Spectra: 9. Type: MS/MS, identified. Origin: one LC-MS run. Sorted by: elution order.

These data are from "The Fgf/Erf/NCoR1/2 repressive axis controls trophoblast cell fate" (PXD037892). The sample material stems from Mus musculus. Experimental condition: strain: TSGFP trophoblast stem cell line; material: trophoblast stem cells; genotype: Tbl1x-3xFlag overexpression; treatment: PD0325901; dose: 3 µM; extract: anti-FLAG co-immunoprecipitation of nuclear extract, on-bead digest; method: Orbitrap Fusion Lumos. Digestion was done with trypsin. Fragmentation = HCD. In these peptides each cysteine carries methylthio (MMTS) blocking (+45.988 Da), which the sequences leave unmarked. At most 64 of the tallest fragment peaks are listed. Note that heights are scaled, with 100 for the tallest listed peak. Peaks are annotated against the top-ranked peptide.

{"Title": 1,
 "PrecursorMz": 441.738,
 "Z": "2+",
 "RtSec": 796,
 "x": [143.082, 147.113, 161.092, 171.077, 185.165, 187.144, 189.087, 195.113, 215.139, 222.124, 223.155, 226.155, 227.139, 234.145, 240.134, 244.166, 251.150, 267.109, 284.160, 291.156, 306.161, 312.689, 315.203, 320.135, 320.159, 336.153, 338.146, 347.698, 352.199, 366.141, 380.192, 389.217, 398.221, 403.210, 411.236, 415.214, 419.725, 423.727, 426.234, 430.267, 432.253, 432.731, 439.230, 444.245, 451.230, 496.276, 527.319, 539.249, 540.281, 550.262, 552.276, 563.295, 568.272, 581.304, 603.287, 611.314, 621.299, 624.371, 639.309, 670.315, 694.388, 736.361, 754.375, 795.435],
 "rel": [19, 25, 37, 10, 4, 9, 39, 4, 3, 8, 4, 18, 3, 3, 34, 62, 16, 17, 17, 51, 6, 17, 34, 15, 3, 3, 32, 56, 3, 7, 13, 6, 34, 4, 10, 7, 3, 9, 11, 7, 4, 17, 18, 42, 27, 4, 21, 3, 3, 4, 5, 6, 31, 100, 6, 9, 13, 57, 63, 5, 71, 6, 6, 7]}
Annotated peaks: 147.113 = y1 +K; 244.166 = y2 +P; 315.203 = y3 +A; 444.245 = y4 +E; 581.304 = y5 +H; 291.156 = y5++; 694.388 = y6 +L; 347.698 = y6++; 795.435 = y7 +T; 398.221 = y7++; 189.087 = b2 +ST; 439.230 = b4 +LH; 568.272 = b5 +E; 639.309 = b6 +A; 320.159 = b6++; 736.361 = b7 +P; 226.155 = y2-H2O; 227.139 = y2-NH3; 426.234 = y4-H2O; 563.295 = y5-H2O; 389.217 = y7-H2O++; 171.077 = b2-H2O; 284.160 = b3-H2O; 550.262 = b5-H2O; 621.299 = b6-H2O; 161.092 = a2; 411.236 = a4; 540.281 = a5; 611.314 = a6; 432.731 = precursor-H2O++; 187.144 = internal-TL-CO; 215.139 = internal-TL; 223.155 = internal-LH-CO; 251.150 = internal-LH; 267.109 = internal-HE; 320.135 = internal-HEA-H2O; 338.146 = internal-HEA; 352.199 = internal-TLH; 380.192 = internal-LHE; 451.230 = internal-LHEA
Possible sequences:
* STLHEAPK, very high, 99%
Explained intensity: 79%

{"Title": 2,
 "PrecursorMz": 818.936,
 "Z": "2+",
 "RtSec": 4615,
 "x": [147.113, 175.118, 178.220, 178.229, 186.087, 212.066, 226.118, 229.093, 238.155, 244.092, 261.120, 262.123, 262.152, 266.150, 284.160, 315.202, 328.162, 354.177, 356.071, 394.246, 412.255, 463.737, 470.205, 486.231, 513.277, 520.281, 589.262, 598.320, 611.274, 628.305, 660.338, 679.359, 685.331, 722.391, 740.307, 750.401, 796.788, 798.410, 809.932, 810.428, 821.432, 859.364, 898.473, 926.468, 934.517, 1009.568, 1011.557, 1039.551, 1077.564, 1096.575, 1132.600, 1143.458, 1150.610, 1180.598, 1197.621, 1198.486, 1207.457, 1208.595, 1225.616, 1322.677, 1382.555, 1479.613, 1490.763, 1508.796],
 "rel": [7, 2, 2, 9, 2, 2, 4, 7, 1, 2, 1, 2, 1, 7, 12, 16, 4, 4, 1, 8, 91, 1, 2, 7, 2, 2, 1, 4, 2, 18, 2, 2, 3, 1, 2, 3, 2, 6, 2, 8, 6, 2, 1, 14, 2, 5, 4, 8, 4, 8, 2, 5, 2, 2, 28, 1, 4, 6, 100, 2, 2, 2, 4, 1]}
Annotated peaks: 147.113 = y1 +K; 315.202 = y3 +PA; 412.255 = y4 +P; 598.320 = y6 +GE; 1009.568 = y10; 513.277 = b4; 628.305 = b5 +D; 685.331 = b6 +G; 798.410 = b7 +L; 926.468 = b8 +Q; 463.737 = b8++; 1039.551 = b9 +L; 520.281 = b9++; 1096.575 = b10 +G; 1225.616 = b11 +E; 1322.677 = b12 +P; 1490.763 = b14 +PA; 394.246 = y4-H2O; 611.274 = b5-NH3; 1208.595 = b11-NH3; 898.473 = a8; 1011.557 = a9; 1197.621 = a11; 809.932 = precursor-H2O++; 810.428 = precursor-NH3++; 244.092 = internal-NE; 266.150 = internal-PPA
Possible sequences:
* RLNEDGLQLGEPPAK, very high, 99%
Explained intensity: 76%

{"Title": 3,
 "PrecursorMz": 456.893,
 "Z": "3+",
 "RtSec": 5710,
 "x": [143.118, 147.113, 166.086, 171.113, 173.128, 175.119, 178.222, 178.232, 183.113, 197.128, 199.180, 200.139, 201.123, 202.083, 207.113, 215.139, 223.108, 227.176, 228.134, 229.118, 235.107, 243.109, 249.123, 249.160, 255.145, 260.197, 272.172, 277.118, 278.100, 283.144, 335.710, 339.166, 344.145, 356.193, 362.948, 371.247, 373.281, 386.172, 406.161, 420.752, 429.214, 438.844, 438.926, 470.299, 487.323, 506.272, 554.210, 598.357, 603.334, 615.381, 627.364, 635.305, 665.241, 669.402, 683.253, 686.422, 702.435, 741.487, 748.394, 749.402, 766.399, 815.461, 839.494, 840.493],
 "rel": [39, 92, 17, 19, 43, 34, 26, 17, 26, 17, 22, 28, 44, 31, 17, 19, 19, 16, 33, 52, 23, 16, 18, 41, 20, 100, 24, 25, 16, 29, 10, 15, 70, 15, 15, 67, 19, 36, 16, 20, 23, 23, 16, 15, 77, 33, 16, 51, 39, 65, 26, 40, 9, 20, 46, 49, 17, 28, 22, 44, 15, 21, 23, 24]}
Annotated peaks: 147.113 = y1 +K; 260.197 = y2 +L; 373.281 = y3 +I; 487.323 = y4 +N; 615.381 = y5 +Q; 686.422 = y6 +A; 815.461 = y7 +E; 278.100 = b2 +CK; 554.210 = b4 +FE; 683.253 = b5 +E; 470.299 = y4-NH3; 598.357 = y5-NH3; 665.241 = b5-H2O; 356.193 = internal-QNI; 406.161 = internal-FEE
Possible sequences:
* CKFEEAQNILK, very high, 99%
Explained intensity: 31%

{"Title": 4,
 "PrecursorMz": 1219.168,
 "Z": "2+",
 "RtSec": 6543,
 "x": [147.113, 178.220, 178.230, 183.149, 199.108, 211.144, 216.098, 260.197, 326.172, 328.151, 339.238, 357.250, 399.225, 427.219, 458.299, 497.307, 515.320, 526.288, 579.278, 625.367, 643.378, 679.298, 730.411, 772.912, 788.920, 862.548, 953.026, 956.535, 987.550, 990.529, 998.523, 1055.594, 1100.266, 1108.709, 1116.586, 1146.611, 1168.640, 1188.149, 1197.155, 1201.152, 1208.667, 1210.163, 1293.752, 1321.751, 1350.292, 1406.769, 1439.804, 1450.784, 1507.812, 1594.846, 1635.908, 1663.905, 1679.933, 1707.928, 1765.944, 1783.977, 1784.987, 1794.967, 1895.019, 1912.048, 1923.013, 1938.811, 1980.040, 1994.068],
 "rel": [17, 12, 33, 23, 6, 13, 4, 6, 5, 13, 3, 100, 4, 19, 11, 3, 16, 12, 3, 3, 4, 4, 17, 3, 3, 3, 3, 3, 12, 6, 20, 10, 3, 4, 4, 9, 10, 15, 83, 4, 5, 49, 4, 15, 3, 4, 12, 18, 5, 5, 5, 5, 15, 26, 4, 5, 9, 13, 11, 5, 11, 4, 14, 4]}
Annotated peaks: 147.113 = y1 +K; 260.197 = y2 +I; 357.250 = y3 +P; 458.299 = y4 +T; 515.320 = y5 +G; 643.378 = y6 +Q; 730.411 = y7 +S; 987.550 = y10 +GSI; 1116.586 = y11 +E; 1439.804 = y14 +PII; 1783.977 = y17 +STR; 1912.048 = y18 +Q; 956.535 = y18++; 1055.594 = y20++ +VV; 1168.640 = y22++ +PE; 199.108 = b2 +TP; 328.151 = b3 +E; 427.219 = b4 +V; 526.288 = b5 +V; 998.523 = b9; 1208.667 = b11 +PI; 1321.751 = b12 +I; 1450.784 = b13 +E; 1507.812 = b14 +G; 1594.846 = b15 +S; 1707.928 = b16 +I; 1794.967 = b17 +S; 1923.013 = b18 +Q; 1980.040 = b19 +G; 990.529 = b19++; 339.238 = y3-H2O; 497.307 = y5-H2O; 625.367 = y6-H2O; 1679.933 = y16-NH3; 1895.019 = y18-NH3; 1994.068 = y19-NH3; 788.920 = b15-H2O++; 399.225 = a4; 1293.752 = a12; 1210.163 = precursor-H2O++; 183.149 = internal-PI-CO; 211.144 = internal-PI; 216.098 = internal-QS; 326.172 = internal-PEV; 1784.987 = y17 13C
Possible sequences:
* TPEVVQSTRPIIEGSISQGTPIK, very high, 99%
Explained intensity: 74%

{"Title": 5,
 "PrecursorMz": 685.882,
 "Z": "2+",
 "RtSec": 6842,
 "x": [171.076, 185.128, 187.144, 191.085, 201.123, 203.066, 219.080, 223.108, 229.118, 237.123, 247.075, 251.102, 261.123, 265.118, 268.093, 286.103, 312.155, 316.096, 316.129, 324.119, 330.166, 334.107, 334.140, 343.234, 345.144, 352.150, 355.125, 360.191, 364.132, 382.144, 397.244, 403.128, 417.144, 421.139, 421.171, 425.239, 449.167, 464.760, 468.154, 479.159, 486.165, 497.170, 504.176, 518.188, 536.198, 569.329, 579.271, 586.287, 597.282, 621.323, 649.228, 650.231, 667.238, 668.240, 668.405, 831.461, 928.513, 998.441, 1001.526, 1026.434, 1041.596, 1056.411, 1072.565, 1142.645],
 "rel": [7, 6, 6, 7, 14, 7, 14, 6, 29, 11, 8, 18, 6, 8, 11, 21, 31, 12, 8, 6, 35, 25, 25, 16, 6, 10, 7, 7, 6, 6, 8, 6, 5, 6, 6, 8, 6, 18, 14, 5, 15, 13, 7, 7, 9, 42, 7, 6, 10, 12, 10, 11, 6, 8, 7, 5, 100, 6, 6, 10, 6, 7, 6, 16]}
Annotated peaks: 343.234 = y3 +PVK; 569.329 = y5 +PE; 831.461 = y7 +YV; 928.513 = y8 +P; 464.760 = y8++; 1041.596 = y9 +L; 1142.645 = y10 +T; 229.118 = b2 +VE; 330.166 = b3 +T; 312.155 = b3-H2O; 425.239 = b4-H2O; 201.123 = a2; 261.123 = internal-PY; 360.191 = internal-PYV; 586.287 = internal-PYVPE
Possible sequences:
* VETLPYVPEPVK, very high, 99%
Explained intensity: 43%

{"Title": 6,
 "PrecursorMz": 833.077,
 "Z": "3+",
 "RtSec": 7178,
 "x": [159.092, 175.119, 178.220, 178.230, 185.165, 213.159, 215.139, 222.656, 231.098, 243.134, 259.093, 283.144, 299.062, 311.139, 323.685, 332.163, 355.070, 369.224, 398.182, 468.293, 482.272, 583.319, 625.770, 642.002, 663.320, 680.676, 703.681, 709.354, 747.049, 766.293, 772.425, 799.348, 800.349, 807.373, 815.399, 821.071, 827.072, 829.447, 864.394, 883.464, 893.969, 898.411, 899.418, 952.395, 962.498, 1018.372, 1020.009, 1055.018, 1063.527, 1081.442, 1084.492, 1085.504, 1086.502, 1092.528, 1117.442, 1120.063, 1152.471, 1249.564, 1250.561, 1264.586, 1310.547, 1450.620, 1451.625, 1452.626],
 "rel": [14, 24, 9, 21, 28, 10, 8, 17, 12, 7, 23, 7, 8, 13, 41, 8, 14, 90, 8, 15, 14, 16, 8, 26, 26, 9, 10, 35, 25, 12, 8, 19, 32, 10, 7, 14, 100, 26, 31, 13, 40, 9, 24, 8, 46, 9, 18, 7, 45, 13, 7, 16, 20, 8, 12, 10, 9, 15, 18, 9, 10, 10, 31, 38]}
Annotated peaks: 175.119 = y1 +R; 222.656 = y3++ +LR; 323.685 = y5++ +SD; 772.425 = y13++; 829.447 = y14++ +N; 893.969 = y15++ +E; 962.498 = y16++ +H; 1020.009 = y17++ +D; 1063.527 = y18++ +S; 709.354 = y18+++; 1120.063 = y19++ +I; 747.049 = y19+++; 259.093 = b2 +EE; 1055.018 = y18-NH3++; 625.770 = b11-H2O++; 231.098 = a2; 827.072 = precursor-H2O+++
Possible sequences:
* EEISDHENNVTILLEDSDLRR, very high, 99%
Explained intensity: 39%

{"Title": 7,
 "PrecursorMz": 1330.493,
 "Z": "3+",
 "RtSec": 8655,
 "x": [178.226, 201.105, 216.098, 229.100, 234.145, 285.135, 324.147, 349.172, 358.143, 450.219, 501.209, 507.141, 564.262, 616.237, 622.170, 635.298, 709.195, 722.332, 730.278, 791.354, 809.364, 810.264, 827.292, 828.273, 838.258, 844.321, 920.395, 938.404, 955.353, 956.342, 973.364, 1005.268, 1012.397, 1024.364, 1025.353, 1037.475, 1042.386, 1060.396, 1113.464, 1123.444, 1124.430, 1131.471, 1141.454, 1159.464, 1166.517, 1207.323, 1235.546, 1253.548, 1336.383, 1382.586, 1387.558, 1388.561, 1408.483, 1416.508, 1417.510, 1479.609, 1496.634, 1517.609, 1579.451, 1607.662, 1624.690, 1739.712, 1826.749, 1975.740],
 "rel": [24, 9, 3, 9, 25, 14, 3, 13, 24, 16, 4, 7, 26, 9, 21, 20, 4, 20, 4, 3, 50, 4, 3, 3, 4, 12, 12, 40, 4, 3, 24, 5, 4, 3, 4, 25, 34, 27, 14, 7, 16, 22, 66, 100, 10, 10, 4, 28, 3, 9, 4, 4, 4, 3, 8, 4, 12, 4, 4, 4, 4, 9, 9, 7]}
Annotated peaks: 234.145 = y2 +SK; 349.172 = y3 +D; 450.219 = y4 +T; 564.262 = y5 +N; 635.298 = y6 +A; 722.332 = y7 +S; 809.364 = y8 +S; 938.404 = y9 +E; 1037.475 = y10 +V; 1166.517 = y11 +E; 1253.548 = y12 +S; 1382.586 = y13 +E; 1496.634 = y14 +N; 1624.690 = y15 +Q; 1739.712 = y16 +D; 1826.749 = y17 +S; 1975.740 = y18 +C; 285.135 = b2 +HF; 501.209 = b4 +SE; 616.237 = b5 +D; 730.278 = b6 +N; 844.321 = b7 +N; 973.364 = b8 +E; 1060.396 = b9 +S; 1159.464 = b10 +V; 1387.558 = b12 +PM; 791.354 = y8-H2O; 920.395 = y9-H2O; 1235.546 = y12-H2O; 1479.609 = y14-NH3; 1607.662 = y15-NH3; 827.292 = b7-NH3; 955.353 = b8-H2O; 956.342 = b8-NH3; 1042.386 = b9-H2O; 1141.454 = b10-H2O; 1131.471 = a10; 201.105 = internal-PM-CO; 216.098 = internal-NT; 229.100 = internal-PM; 358.143 = internal-PME; 507.141 = internal-PMEC; 622.170 = internal-PMECD; 709.195 = internal-PMECDS; 1388.561 = b12 13C
Possible sequences:
* HFSEDNNESVPMECDSFCSDQNESEVESSANTDSK, very high, 99%
Explained intensity: 86%

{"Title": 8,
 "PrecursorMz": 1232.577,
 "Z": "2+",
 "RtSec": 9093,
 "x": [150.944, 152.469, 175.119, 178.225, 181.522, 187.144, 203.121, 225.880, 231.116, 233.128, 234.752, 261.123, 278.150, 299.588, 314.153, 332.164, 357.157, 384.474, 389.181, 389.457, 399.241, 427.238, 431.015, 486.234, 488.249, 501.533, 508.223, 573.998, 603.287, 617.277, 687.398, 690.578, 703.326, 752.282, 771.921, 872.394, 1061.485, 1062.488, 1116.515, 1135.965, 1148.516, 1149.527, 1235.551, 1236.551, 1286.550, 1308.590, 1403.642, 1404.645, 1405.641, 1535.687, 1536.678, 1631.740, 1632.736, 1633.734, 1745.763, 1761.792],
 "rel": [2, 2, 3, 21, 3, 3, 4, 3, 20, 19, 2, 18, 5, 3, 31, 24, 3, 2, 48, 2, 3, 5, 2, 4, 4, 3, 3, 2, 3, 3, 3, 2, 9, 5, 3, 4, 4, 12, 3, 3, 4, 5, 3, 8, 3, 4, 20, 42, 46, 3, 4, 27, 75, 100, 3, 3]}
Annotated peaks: 175.119 = y1 +R; 603.287 = y6; 752.282 = y7 +C; 1061.485 = y10 +PVI; 1148.516 = y11 +S; 1235.551 = y12 +S; 1631.740 = y16; 231.116 = b2 +VM; 332.164 = b3 +T; 314.153 = b3-H2O; 427.238 = b4-H2O; 203.121 = a2; 357.157 = internal-QPM; 389.181 = internal-PYQ; 486.234 = internal-PYQP; 617.277 = internal-PYQPM; 1149.527 = y11 13C
Possible sequences:
* VMTIPYQPMPASSPVICAGGQDR, high, 90%
Explained intensity: 30%

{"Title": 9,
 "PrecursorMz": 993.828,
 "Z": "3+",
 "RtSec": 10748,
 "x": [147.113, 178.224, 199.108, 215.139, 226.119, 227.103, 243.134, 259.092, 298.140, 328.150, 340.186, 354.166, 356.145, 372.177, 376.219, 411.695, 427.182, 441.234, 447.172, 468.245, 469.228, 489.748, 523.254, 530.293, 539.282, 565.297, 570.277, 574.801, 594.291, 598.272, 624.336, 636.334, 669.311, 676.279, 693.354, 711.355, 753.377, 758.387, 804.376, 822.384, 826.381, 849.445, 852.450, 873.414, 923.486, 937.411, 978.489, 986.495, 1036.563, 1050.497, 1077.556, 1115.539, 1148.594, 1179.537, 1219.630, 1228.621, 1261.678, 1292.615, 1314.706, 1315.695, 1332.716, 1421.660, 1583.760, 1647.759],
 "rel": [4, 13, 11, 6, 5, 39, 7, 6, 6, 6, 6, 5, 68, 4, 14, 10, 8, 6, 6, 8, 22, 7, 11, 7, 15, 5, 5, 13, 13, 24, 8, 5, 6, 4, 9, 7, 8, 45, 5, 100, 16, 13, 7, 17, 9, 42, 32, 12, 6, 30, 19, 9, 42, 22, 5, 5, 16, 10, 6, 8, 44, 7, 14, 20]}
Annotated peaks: 147.113 = y1 +K; 376.219 = y3 +TQ; 523.254 = y4 +M(ox); 594.291 = y5 +A; 822.384 = y7 +PM; 411.695 = y7++; 937.411 = y8 +D; 1050.497 = y9 +L; 1179.537 = y10 +E; 1292.615 = y11 +L; 1421.660 = y12 +E; 1647.759 = y14 +PE; 226.119 = b3 +GPA; 565.297 = b6 +PEL; 693.354 = b7 +Q; 849.445 = b9 +GV; 978.489 = b10 +E; 1077.556 = b11 +V; 1148.594 = b12 +A; 1261.678 = b13 +L; 1332.716 = b14 +A; 530.293 = y5-CH4SO; 354.166 = y6-H2O++; 758.387 = y7-CH4SO; 804.376 = y7-H2O; 873.414 = y8-CH4SO; 986.495 = y9-CH4SO; 1115.539 = y10-CH4SO; 1228.621 = y11-CH4SO; 1583.760 = y14-CH4SO; 1314.706 = b14-H2O; 1315.695 = b14-NH3; 199.108 = internal-PE-CO; 215.139 = internal-EL-CO; 227.103 = internal-PE; 243.134 = internal-EL; 259.092 = internal-EE; 298.140 = internal-APE; 340.186 = internal-PEL; 356.145 = internal-PEE; 372.177 = internal-EEL; 427.182 = internal-APEE; 447.172 = internal-PMAM(ox); 468.245 = internal-PELQ; 469.228 = internal-PEEL; 598.272 = internal-PEELE; 624.336 = internal-PELQGV; 636.334 = internal-PAPELQ; 676.279 = internal-PMAM(ox)TQ; 711.355 = internal-PEELEL
Possible sequences:
* GPAPELQGVEVALAPEELELDPMAM(ox)TQK, very high, 99%
Explained intensity: 87%